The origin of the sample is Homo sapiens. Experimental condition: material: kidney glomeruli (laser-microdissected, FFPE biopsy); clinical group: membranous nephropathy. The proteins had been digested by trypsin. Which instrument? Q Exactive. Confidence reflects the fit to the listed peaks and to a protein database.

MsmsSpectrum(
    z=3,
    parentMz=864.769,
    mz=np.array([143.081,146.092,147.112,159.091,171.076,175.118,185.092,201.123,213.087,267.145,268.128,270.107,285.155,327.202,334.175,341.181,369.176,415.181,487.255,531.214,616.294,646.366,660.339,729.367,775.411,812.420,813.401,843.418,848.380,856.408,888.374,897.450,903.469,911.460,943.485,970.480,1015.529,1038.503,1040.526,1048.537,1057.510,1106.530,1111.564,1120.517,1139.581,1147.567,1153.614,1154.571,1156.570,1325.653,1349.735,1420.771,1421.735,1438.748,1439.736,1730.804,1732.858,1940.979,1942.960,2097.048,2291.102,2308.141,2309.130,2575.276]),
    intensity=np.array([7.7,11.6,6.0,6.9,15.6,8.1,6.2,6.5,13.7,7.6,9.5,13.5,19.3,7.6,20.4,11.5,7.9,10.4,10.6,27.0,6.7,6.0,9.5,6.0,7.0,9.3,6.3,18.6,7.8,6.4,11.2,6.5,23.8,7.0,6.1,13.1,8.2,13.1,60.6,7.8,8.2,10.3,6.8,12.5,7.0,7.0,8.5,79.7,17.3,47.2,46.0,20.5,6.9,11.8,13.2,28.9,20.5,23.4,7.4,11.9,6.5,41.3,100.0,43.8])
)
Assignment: QK(+27.99)PDGVFQEDAPVIHQEMIGGLR (moderate, 65%); alternatively (+27.99)-QKPDGVFQEDAPVIHQEMIGGLR (very weak, 25%)
Protein: Complement C3 (C3, P01024)
Location: 1112-1134
Neutral mass: 2591.285 Da
Identified fragments (first sequence):
2309.130 y21 isotope
1154.571 y21++
1040.526 y9
1349.735 y12
2308.141 y21
903.469 y8
1420.771 y13
285.155 b2
270.107 int PDG
970.480 y17++
268.128 b2-NH3
1153.614 y10
175.118 y1
369.176 int K(+27.99)PD
1048.537 y19++
143.081 b2++
267.145 b2-H2O
775.411 y7
2291.102 y21-NH3
646.366 y6